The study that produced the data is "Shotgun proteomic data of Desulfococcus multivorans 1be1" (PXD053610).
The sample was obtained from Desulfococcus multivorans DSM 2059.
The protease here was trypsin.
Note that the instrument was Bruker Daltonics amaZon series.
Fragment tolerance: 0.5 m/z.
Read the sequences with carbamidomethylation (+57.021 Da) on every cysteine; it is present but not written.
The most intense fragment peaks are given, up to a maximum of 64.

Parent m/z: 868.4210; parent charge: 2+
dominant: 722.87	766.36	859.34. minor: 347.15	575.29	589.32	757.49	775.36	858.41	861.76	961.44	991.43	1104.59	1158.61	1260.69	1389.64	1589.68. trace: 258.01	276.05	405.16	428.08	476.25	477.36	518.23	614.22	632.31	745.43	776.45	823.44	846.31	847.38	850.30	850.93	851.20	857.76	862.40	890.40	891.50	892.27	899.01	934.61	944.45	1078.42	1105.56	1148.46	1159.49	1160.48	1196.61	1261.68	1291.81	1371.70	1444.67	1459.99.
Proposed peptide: GFSPGGELTDWLEAEK
Reliability: very high, 99%
Runners-up: none
Mods: none
Calculated monoisotopic mass: 1734.8101 Da
Source protein: DUF2934 domain-containing protein (dsmv_0972, S7U5Z1)
Measured neutral mass: 1734.827 Da
Stretches of unproven order: G1-F2, P4-E7
What each peak is: y_2 276.05, y_3 347.15, y_4 476.25, y_5 589.32, b_7-H2O 614.22, b_7 632.31, y_13^2 722.87, b_8 745.43, y_6-H2O or y_14-H2O^2 757.49, y_14^2 766.36, y_6 775.36, y_6 iso1 776.45, b_9 846.31, p-H2O^2 859.34, y_7 890.40, y_7 iso1 891.50, b_10 961.44, y_8 991.43, y_9 1104.59, y_9 iso1 1105.56, b_12 1260.69, b_12 iso1 1261.68, b_13-H2O 1371.70, b_13 1389.64, y_13 1444.67, b_15 1589.68